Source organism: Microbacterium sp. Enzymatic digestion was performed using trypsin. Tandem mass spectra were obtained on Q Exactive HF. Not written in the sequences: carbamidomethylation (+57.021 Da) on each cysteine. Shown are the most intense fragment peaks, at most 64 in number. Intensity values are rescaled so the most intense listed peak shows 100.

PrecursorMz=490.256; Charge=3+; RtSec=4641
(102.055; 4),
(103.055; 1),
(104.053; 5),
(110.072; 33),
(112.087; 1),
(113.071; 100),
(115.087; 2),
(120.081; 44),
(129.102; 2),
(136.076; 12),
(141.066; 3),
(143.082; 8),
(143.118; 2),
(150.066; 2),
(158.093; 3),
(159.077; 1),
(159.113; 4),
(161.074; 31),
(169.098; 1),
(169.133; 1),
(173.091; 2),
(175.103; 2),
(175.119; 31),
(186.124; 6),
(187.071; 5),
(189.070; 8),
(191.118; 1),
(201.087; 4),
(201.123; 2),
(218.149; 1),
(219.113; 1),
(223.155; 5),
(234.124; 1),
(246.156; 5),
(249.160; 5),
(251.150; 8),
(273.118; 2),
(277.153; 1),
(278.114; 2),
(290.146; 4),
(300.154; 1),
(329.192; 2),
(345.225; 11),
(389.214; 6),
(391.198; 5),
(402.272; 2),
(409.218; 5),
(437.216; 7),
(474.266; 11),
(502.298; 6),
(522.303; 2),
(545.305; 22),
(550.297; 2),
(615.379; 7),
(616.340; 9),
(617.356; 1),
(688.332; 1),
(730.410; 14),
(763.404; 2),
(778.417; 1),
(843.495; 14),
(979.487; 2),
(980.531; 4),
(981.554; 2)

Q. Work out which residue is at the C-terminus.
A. Arginine [R].

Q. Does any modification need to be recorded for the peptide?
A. Modifications to report: none.

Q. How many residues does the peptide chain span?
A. Residue count: 13.

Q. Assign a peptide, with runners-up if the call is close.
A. LYNVSEFAAEVAR (0.90)

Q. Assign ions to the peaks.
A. imm F at 120.08; y1 at 175.12; y5 at 545.31; imm Y at 136.08; y3 at 345.23; y4 at 474.27; y6 at 616.34; b3 at 391.20; a2 at 249.16; y2 at 246.16; imm E at 102.06; y1-17 at 158.09; y9 at 979.49; y7 at 763.40; b2 at 277.15; b6-18 at 688.33; imm R-17 at 112.09; int(AEV) at 300.15
Probably co-isolated: GMGELHLDILVDR/3 at m/z 489.92, with b2 at 189.07; y2 at 290.15; y3 at 389.21; y4 at 502.30; y5 at 615.38; y6 at 730.41; y7 at 843.50